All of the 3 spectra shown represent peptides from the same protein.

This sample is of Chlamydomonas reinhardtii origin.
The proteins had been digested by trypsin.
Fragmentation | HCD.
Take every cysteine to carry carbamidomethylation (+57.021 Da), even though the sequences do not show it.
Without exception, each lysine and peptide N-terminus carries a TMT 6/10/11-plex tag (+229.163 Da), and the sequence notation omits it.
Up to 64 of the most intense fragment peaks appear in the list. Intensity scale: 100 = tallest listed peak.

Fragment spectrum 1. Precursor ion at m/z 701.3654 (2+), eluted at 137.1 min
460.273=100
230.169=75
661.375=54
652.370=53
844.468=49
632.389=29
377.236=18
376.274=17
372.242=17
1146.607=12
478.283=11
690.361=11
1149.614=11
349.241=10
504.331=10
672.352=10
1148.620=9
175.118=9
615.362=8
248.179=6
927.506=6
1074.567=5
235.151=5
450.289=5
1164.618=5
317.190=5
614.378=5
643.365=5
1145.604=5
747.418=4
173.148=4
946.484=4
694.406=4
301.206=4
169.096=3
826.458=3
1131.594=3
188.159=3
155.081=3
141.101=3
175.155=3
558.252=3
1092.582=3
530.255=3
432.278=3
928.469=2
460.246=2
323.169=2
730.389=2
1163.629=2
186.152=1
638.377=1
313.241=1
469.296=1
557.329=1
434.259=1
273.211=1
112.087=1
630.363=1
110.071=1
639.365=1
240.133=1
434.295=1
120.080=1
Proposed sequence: FT(ph)PDQQK (prob. 0.99)
Fragment ions: 376.274 y1; 504.331 y2; 632.389 y3; 747.418 y4; 844.468 y5; 377.236 b1; 558.252 b2; 614.378 y3-H2O; 615.362 y3-NH3; 730.389 y4-NH3; 826.458 y5-H2O; 927.506 y6-H3PO4; 460.273 b2-H3PO4; 557.329 b3-H3PO4; 672.352 b4-H3PO4; 928.469 b6-H3PO4; 349.241 a1; 530.255 a2; 652.370 prec-H3PO4++; 120.080 F immonium; 230.169 tag ion

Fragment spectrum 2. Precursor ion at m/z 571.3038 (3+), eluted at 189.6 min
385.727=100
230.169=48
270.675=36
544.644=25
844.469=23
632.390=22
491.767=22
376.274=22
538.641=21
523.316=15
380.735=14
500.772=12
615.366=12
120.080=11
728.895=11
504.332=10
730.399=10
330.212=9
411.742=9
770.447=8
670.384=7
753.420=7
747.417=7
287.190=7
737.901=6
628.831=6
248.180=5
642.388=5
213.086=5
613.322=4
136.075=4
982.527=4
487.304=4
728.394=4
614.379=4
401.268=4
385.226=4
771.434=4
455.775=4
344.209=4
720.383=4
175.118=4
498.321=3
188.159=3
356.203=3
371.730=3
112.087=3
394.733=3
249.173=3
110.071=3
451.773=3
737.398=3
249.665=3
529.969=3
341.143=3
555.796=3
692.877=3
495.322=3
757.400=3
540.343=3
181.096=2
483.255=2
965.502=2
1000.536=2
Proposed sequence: GPRFT(ph)PDQQK (prob. 0.99)
Fragment ions: 376.274 y1; 504.332 y2; 632.390 y3; 747.417 y4; 844.469 y5; 287.190 b1; 540.343 b3; 270.675 b3++; 344.209 b4++; 487.304 y2-NH3; 614.379 y3-H2O; 615.366 y3-NH3; 523.316 b3-NH3; 670.384 b4-NH3; 770.447 b5-H3PO4; 385.727 b5-H3PO4++; 982.527 b7-H3PO4; 491.767 b7-H3PO4++; 555.796 b8-H3PO4++; 538.641 prec-H3PO4+++; 213.086 internal PD; 341.143 internal PDQ; 112.087 R-NH3 immonium; 120.080 F immonium; 230.169 tag ion

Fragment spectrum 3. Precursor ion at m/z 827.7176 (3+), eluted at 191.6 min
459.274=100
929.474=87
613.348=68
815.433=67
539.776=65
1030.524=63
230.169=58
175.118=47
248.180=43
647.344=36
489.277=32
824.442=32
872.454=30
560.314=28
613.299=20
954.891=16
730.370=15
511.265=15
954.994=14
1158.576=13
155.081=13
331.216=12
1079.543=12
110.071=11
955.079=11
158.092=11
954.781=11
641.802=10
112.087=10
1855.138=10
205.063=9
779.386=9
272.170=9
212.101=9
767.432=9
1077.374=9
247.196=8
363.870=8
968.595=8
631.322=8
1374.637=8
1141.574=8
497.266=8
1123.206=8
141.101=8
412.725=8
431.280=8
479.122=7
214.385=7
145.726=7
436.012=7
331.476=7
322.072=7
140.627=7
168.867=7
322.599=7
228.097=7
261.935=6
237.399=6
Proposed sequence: TQPGPGGAS(ph)GGM(ox)GATGGPASAGGSLR (prob. 0.99)
Fragment ions: 175.118 y1; 489.277 y5; 560.314 y6; 647.344 y7; 815.433 y9; 872.454 y10; 929.474 y11; 1030.524 y12; 1158.576 y14; 331.216 b1; 459.274 b2; 613.348 b4; 824.442 b7; 158.092 y1-NH3; 954.891 y23-NH3++; 431.280 a2; 155.081 internal PG; 205.063 internal GM(ox); 212.101 internal GPG; 112.087 R-NH3 immonium; 230.169 tag ion

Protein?
Spermatogenesis-associated protein 17 (CHLRE_11g482300v5, A0A2K3D8V0).

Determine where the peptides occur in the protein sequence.
TQPGPGGASGGMGATGGPASAGGSLR (272-297), GPRFTPDQQK (393-402), FTPDQQK (396-402).

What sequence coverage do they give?
The sequence coverage is 36 of 427 residues, equal to 8%.